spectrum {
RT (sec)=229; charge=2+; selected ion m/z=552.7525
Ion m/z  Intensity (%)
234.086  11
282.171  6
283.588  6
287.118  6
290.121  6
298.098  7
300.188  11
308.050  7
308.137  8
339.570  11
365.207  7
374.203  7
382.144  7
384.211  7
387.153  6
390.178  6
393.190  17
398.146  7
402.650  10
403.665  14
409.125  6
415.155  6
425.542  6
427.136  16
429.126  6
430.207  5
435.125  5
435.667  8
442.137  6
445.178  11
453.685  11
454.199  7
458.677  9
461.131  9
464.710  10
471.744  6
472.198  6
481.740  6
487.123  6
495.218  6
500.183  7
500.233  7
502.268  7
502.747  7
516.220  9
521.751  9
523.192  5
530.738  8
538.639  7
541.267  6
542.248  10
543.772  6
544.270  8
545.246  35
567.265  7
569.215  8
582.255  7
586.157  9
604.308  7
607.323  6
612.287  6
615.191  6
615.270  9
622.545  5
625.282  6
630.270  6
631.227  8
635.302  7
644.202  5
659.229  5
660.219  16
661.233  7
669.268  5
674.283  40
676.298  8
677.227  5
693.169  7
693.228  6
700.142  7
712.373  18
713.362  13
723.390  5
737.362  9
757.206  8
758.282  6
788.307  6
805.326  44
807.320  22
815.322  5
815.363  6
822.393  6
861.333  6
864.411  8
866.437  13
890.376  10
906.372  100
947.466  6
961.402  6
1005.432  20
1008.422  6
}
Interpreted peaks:
m/z 545.25: y(4)
m/z 674.28: y(5)
m/z 805.33: y(6)
m/z 906.37: y(7)
m/z 453.69: y(7)++
m/z 1005.43: y(8)
m/z 300.19: b(3)
m/z 390.18: y(3)-H2O
m/z 788.31: y(6)-NH3
m/z 445.18: y(7)-NH3++
m/z 542.25: b(5)-H2O
m/z 398.15: int MEH
m/z 409.13: int EHC[Carbamidomethyl]-H2O
m/z 427.14: int EHC[Carbamidomethyl]
Match: VVTMEHC[Carbamidomethyl]TK (firm, 98%)
Modified residues: carbamidomethylation on C7
Calculated monoisotopic mass: 1103.5104 Da
Precursor mass error: -18.0 ppm
Explained intensity: 33%
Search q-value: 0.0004
Precursor neutral mass: 1103.490 Da
Cleavage: one end was not made by the enzyme
Residues the ladder does not order: H6-K9

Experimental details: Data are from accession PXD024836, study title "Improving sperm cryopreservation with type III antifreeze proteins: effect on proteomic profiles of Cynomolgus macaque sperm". The protease here was trypsin. Acquisition was done on timsTOF Pro.